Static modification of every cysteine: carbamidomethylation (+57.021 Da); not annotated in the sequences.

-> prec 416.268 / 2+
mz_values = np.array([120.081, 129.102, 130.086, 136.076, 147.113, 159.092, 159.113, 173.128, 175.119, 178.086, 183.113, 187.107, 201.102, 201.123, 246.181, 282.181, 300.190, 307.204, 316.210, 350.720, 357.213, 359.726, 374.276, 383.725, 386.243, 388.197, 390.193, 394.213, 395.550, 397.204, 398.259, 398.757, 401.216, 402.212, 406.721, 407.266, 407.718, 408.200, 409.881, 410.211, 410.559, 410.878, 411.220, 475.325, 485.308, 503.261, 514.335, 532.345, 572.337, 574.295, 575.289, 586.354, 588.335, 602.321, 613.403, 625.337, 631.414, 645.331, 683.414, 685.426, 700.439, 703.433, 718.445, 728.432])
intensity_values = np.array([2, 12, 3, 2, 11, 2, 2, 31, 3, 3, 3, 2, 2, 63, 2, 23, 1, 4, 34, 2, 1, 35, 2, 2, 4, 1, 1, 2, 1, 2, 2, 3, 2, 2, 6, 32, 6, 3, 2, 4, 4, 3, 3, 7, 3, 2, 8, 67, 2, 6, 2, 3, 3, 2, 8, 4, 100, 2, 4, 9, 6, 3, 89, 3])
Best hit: ISVGTKVK, 0.99
Modifications: none
Elemental formula: C37H70N10O11
Bond coverage: 7 of 7
Precursor neutral mass: 830.521 Da
Marked peaks:
mz,ion
129.102,y1-H2O
130.086,y1-NH3
147.113,y1
159.113,internal SV-CO
173.128,a2
183.113,b2-H2O
187.107,internal SV
201.123,b2
246.181,y2
282.181,b3-H2O
300.190,b3
307.204,y6-H2O 2+
316.210,y6 2+
350.720,y7-H2O 2+
357.213,b4
359.726,y7 2+
374.276,y3
407.266,p-H2O 2+
475.325,y4
514.335,y5-H2O
532.345,y5
586.354,b6
613.403,y6-H2O
631.414,y6
685.426,b7
700.439,y7-H2O
718.445,y7

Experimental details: Recorded for this sample: run type: standard. Fragment ions were generated by HCD. The peptides are synthetic standards.